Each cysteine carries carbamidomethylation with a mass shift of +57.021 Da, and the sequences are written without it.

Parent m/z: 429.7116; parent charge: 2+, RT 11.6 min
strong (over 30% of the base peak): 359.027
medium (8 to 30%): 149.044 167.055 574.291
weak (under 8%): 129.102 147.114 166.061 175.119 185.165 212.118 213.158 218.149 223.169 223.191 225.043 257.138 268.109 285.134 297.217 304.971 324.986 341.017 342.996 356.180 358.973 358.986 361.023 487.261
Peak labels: 574.291 y5; 285.134 b2; 175.119 y1; 257.138 a2; 356.180 y6(2+); 487.261 y4
Best candidate: FHSSPQR (good)
Modified residues: none; Formula: C37H55N13O11; Calculated mass: 857.4144 Da; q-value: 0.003; Residues whose order the peaks leave open: S4-Q6

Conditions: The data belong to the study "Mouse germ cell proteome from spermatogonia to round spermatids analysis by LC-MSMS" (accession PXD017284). Derived from Mus musculus. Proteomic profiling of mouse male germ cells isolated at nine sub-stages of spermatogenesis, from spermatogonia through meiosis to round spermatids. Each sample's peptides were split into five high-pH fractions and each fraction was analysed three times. The sample: material: male germ cells; fraction: fraction 2. Proteins were digested with trypsin. For these measurements the instrument was Q Exactive HF and fragmentation was done by HCD.